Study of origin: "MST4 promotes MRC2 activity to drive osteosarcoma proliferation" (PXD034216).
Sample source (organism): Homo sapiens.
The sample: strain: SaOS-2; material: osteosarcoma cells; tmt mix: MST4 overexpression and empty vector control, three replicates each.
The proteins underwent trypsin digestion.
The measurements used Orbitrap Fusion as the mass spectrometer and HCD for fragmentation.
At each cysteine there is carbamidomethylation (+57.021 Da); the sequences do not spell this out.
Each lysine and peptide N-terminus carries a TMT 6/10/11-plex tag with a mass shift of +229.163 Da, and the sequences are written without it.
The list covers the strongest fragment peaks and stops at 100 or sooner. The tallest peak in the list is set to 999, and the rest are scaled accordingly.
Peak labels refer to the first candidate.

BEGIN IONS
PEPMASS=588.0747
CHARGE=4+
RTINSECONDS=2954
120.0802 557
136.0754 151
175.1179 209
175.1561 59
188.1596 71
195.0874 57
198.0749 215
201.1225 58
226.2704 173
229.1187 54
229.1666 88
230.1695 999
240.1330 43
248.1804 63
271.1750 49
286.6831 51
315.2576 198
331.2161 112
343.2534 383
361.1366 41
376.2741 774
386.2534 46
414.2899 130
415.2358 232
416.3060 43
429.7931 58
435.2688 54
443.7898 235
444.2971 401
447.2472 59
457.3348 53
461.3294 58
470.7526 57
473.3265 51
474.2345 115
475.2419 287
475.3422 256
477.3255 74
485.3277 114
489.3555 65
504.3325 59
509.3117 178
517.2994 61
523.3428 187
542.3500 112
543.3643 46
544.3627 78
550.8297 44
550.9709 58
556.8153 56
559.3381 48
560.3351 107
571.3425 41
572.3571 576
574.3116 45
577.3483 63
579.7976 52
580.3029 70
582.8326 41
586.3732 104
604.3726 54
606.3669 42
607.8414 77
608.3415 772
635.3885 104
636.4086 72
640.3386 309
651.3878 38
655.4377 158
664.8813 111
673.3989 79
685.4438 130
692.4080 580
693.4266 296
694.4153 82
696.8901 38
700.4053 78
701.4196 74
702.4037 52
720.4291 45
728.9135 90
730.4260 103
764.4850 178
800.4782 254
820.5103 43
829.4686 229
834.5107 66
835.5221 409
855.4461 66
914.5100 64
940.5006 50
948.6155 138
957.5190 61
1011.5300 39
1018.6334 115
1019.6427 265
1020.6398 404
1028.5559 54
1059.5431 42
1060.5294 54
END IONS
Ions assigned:
175.1179: y1 +R
435.2688: y3 +FL
635.3885: y5 +SL
692.4080: y6 +G
829.4686: y7 +H
415.2358: y7++
957.5190: y8 +Q
343.2534: b1 +L
443.7898: b4++ +KGE
509.3117: b5++ +M
582.8326: b6++ +M[Oxidation]
640.3386: b7++ +D
696.8901: b8++ +L
271.1750: y2-NH3
940.5006: y8-NH3
470.7526: y8-NH3++
574.3116: b6-NH3++
315.2576: a1
120.0802: imm. F
230.1695: cleaved tag
Interpretation: LKGEMM[Oxidation]DLQHGSLFLR
Probability: 85%
Not ruled out: LKGEM[Oxidation]MDLQHGSLFLR 10%
Localization is not certain.
PTMs: oxidation on M6
Error: -2.3 ppm
Matched intensity: 31%
Source protein: L-lactate dehydrogenase A chain (LDHA, P00338)
Location: 58-73
Organism: Homo sapiens
Neutral mass: 2348.270 Da